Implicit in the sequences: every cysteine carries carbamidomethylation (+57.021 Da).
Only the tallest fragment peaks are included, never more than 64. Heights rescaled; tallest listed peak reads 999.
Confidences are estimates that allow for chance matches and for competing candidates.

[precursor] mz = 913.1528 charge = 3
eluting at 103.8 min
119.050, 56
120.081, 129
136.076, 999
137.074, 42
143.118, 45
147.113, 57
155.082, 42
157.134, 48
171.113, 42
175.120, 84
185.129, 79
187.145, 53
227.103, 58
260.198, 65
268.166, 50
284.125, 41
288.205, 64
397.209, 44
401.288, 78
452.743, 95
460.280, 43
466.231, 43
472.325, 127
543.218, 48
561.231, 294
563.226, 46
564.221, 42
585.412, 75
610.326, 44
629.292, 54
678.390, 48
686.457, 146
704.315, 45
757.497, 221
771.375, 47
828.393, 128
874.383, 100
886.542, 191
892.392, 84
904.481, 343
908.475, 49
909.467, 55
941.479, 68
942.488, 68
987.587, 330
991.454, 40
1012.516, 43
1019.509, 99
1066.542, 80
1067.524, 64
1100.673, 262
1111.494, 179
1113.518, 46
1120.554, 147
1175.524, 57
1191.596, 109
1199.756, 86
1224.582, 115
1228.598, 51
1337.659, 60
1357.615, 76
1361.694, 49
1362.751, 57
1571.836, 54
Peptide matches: {"LAESSDTSTPEGLSYVLTEATLALLR": "99%"}
Modifications: none | Error: +10.8 ppm | Explained intensity: 51%
Assignments: y1 (175.120), y2 (288.205), y3 (401.288), y4 (472.325), y5 (585.412), y6 (686.457), y7 (757.497), y8 (886.542), y9 (987.587), y10 (1100.673), y11 (1199.756), b2 (185.129), b7 (704.315), b9 (892.392), b12 (1175.524), b9-18 (874.383), b14-18 (1357.615), a2 (157.134), internal GL-28 (143.118), internal GL (171.113), internal PE (227.103), internal PEG (284.125), internal PEGL (397.209), Y immonium (136.076)

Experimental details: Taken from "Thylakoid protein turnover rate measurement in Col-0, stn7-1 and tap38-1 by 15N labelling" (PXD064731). This one is from Arabidopsis thaliana. Sample details: strain: Col-0; genotype: wild type; treatment: 15N metabolic labelling. Peptides were produced with trypsin as the protease. Peptides were fragmented with HCD and the spectra were recorded on Orbitrap Exploris 240.